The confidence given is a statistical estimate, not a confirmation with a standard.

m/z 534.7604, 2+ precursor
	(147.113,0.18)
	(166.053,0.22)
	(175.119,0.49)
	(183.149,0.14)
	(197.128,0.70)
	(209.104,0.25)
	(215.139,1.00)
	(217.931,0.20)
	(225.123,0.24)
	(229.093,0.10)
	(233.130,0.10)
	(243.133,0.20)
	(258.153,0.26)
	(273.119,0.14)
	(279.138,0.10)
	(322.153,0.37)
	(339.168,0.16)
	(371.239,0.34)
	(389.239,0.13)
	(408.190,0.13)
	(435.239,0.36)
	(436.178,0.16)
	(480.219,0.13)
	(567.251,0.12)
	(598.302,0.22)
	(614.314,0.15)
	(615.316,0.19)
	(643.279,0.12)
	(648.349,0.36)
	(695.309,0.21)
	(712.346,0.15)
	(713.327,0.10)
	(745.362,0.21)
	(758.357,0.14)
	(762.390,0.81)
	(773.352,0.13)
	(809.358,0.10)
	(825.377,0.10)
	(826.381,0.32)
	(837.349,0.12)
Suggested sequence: ELNNYIM[Oxidation]R
Certainty: almost certain
Calculated mass: 1067.5070 Da | Mass error: -0.7 ppm | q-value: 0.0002 | Protein's organism: Homo sapiens | Order not fixed by the main ion series: E1-L2
Matched peaks:
| m/z | ion |
|---|---|
| 175.119 | y1 |
| 215.139 | a2 |
| 225.123 | b2-H2O |
| 243.133 | b2 |
| 322.153 | y2 |
| 339.168 | b3-H2O |
| 371.239 | y3-CH4SO |
| 435.239 | y3 |
| 598.302 | y4 |
| 648.349 | y5-CH4SO |
| 712.346 | y5 |
| 762.390 | y6-CH4SO |
| 809.358 | y6-NH3 |
| 826.381 | y6 |

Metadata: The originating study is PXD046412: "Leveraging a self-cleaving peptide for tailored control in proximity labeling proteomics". Sample species: Homo sapiens. Recorded for this sample: material: cells; extract: streptavidin pull-down of biotinylated proteins. Peptides were generated by digestion with trypsin. The experiment used Q Exactive HF as its mass spectrometer. The software merged each recognised isotope cluster into one peak at charge 1.